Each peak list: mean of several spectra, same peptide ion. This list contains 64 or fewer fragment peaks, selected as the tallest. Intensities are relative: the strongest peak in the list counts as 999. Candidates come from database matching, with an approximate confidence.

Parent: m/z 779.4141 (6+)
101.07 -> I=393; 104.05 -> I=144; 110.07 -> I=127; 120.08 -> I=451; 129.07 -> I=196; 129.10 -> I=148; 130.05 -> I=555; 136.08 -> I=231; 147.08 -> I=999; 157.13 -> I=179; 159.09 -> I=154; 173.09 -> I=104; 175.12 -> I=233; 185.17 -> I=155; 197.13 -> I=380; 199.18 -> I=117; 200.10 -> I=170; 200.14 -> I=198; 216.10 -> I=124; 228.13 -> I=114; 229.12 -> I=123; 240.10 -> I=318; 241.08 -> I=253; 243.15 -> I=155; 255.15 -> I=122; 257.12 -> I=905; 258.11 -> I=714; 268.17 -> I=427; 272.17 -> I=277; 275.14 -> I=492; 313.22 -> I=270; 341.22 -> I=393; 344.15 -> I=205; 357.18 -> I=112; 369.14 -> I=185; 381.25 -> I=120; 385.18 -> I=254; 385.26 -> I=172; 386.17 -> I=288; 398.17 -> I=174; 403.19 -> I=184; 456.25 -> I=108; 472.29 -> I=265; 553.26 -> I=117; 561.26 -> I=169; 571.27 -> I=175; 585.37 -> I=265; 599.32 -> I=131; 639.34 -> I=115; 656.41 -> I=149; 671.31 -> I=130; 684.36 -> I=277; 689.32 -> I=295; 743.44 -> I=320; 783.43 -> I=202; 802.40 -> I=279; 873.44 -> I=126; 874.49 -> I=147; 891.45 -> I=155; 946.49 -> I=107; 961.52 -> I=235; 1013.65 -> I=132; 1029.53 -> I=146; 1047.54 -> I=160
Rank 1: DLISIGPM[Oxidation]LQGM[Oxidation]RKPVNDLSRGALVDDIVYTIALTAIQSAQQQ - low
Peak labels: Q immonium 101.07, M immonium 104.05, y1-H2O 129.07, y1-NH3 130.05, Y immonium 136.08, y1 147.08, b2 229.12, y2-H2O 257.12, y2-NH3 258.11, int(IGP) 268.17, y2 275.14, int(GALV) 341.22, int(DDI) 344.15, y3-H2O 385.18, y3-NH3 386.17, y3 403.19, y5 561.26, y6-H2O 671.31, y6 689.32, y7 802.40, y8 873.44, b19-NH3++ 1047.54

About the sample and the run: Sample: Escherichia coli. The method of fragmentation was HCD.